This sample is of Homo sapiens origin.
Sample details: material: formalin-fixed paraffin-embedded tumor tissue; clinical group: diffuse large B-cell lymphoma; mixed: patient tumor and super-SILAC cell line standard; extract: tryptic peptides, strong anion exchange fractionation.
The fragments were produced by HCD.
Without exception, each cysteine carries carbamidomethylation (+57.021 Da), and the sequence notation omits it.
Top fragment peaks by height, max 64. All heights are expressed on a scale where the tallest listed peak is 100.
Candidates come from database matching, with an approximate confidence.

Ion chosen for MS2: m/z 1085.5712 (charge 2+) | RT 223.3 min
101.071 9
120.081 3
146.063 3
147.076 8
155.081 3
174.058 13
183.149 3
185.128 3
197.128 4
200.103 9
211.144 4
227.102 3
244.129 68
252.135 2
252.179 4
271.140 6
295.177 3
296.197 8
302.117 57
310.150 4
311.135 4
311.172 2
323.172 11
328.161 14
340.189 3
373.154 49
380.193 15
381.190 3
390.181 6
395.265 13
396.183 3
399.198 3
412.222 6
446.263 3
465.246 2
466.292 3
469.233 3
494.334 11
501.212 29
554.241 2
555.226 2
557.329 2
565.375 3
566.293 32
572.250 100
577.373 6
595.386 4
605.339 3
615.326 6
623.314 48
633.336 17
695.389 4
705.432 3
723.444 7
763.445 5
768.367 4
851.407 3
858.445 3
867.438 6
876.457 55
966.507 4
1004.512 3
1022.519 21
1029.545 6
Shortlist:
* (+42.01)-MQAQAPVVVVTQPGVGPGPAPQ	99%
Modifications: acetylation on the N-terminus | Calculated mass: 2169.1252 Da | Intensity explained: 79% | Backbone bonds with an ion: 15 of 21 | Protein: Placenta-specific gene 8 protein (PLAC8, Q9NZF1) | Protein positions: 1-22 | Species: Homo sapiens | Precursor neutral mass: 2169.128 Da | Order not shown by the fragments: P6-V7, V10-T11, P13-V15, P17-G18, P19-A20
Marked peaks:
m/z 101.071: imm. Q
m/z 146.063: a1
m/z 147.076: y1
m/z 155.081: PG internal
m/z 174.058: b1
m/z 197.128: PV internal
m/z 200.103: QA internal
m/z 227.102: y2-NH3
m/z 244.129: y2
m/z 252.135: PGP internal
m/z 271.140: AQA internal
m/z 296.197: PVV internal
m/z 302.117: b2
m/z 311.172: PGVG internal
m/z 323.172: PGPA internal
m/z 328.161: QAQ internal
m/z 373.154: b3
m/z 395.265: PVVV internal
m/z 399.198: QAQA internal
m/z 412.222: y4
m/z 465.246: PGVGPG internal
m/z 494.334: PVVVV internal
m/z 501.212: b4
m/z 554.241: b5-H2O
m/z 555.226: b5-NH3
m/z 566.293: y6
m/z 572.250: b5
m/z 623.314: y7
m/z 768.367: b7
m/z 867.438: b8
m/z 876.457: y10
m/z 966.507: b9
m/z 1004.512: y11